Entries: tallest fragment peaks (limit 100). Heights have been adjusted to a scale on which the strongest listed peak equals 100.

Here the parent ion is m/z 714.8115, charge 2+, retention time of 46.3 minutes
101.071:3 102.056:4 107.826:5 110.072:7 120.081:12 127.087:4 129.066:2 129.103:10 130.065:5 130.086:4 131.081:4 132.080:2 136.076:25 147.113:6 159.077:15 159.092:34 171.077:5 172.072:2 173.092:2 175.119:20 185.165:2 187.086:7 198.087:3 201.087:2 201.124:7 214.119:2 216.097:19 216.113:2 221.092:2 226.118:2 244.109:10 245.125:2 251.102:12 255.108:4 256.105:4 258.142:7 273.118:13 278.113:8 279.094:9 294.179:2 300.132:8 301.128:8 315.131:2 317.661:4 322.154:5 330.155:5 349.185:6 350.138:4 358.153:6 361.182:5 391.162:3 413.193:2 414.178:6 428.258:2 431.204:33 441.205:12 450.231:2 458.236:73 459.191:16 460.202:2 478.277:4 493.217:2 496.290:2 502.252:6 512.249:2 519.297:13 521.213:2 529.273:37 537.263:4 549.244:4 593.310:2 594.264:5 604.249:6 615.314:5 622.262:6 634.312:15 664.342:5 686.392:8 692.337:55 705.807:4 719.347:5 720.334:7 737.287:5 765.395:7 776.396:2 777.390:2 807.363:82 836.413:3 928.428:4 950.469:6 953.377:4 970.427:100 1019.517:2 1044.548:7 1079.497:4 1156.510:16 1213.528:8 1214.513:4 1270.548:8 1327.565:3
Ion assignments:
175.119,y1 +R
361.182,y3 +GE
458.236,y4 +P
529.273,y5 +A
692.337,y6 +Y
807.363,y7 +D
970.427,y8 +Y
1156.510,y9 +W
1213.528,y10 +G
1270.548,y11 +G
1327.565,y12 +G
159.077,b2 +TG
216.097,b3 +G
273.118,b4 +G
622.262,b6 +WY
737.287,b7 +D
441.205,y4-NH3
512.249,y5-NH3
198.087,b3-H2O
255.108,b4-H2O
604.249,b6-H2O
953.377,b9-H2O
131.081,a2
245.125,a4
594.264,a6
705.807,parent-H2O^2+
172.072,int(GGG)
216.113,int(GW-CO)
226.118,int(APG)
244.109,int(GW)
301.128,int(GGW)
358.153,int(GGGW)
102.056,E immonium
136.076,Y immonium
159.092,W immonium
What it could be:
#1 TGGGWYDYAPGER	0.99
Modified residues: none | Share of listed intensity explained: 63% | Backbone bonds with an ion: 11 of 12 | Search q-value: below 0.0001 | Source protein: 3-hydroxyacyl-CoA dehydrogenase (Pden_4792, A1BBF9) | Position in protein: 555-567 | Organism: Paracoccus denitrificans | Measured neutral mass: 1427.608 Da | Residues whose order the peaks leave open: G11-E12

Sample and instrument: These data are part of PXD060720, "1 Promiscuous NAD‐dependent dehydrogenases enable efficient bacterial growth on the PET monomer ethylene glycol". The sample analysed here came from Paracoccus denitrificans SD1. Experimental condition: material: cells. Proteins were subjected to digestion with trypsin. Precursors were fragmented using HCD; instrument: Orbitrap Exploris 480.